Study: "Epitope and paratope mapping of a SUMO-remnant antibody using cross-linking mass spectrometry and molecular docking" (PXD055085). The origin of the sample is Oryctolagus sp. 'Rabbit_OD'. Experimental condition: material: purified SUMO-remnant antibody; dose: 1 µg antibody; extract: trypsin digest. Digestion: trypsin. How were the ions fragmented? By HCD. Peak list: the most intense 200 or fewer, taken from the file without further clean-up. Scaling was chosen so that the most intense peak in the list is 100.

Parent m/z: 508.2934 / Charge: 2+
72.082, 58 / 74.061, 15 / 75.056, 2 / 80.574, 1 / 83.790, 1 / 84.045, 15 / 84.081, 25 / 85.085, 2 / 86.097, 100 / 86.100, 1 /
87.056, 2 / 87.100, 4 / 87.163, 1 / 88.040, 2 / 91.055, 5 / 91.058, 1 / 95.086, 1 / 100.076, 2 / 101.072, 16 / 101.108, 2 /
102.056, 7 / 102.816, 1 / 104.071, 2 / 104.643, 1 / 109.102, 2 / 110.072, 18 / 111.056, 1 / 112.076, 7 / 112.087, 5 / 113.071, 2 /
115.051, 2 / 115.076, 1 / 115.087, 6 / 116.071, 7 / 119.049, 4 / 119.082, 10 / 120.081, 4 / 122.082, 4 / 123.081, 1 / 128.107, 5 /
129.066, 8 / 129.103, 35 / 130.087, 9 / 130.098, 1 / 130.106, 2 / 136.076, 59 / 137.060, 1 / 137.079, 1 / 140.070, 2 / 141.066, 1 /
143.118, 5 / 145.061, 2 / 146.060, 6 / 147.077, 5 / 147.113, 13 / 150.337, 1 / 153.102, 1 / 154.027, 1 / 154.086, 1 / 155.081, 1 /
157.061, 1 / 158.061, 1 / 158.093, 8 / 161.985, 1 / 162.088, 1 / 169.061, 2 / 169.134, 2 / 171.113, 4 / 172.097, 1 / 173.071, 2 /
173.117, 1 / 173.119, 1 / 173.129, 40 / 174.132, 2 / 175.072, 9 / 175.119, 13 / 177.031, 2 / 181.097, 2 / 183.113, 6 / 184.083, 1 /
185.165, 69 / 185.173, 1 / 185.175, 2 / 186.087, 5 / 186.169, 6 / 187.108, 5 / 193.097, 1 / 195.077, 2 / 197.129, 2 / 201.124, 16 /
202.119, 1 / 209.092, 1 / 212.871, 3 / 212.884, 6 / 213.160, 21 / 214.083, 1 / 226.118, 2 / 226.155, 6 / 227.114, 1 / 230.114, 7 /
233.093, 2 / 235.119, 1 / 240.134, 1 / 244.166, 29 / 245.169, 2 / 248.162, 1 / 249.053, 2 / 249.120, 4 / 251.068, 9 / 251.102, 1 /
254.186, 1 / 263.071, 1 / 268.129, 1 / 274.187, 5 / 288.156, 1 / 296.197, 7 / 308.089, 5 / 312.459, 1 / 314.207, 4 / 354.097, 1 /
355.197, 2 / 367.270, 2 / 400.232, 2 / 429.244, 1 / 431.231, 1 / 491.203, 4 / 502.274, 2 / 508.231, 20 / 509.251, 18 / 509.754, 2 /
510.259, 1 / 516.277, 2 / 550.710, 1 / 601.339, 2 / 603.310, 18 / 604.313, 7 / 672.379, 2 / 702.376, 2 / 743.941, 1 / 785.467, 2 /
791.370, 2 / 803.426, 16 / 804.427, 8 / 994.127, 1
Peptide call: LVTVSSGQPK (0.99)
Chemical formula: C44H78N12O15
Theoretical neutral mass: 1014.5710 Da
Matched intensity: 62%
Precursor neutral mass: 1014.572 Da
Cleavage: one end was not made by the enzyme
Assignments: 72.08 (imm(V)), 74.06 (imm(T)), 84.05 (imm(Q-NH3)), 84.08 (imm(K-NH3)), 85.09 (imm(K-NH3) isotope), 86.10 (imm(L/I)), 87.10 (imm(L/I) isotope), 101.07 (imm(Q)), 101.11 (imm(K)), 129.10 (y1-H2O), 130.09 (y1-NH3), 130.11 (y1-H2O isotope), 145.06 (int SG), 147.08 (int SS-CO), 147.11 (y1), 157.06 (int SS-H2O), 158.09 (int GQ-CO), 173.13 (int VT-CO), 174.13 (int VT-CO isotope), 175.07 (int SS), 183.11 (int VT-H2O), 185.17 (a2), 186.09 (int GQ), 187.11 (int VS), 201.12 (int VT), 213.16 (b2), 226.12 (int QP), 226.16 (y2-H2O), 244.17 (y2), 245.17 (y2 isotope), 288.16 (int TVS), 296.20 (b3-H2O), 314.21 (b3), 355.20 (y3-NH3), 429.24 (y4), 516.28 (y5), 603.31 (y6), 604.31 (y6 isotope), 702.38 (y7), 803.43 (y8), 804.43 (y8 isotope)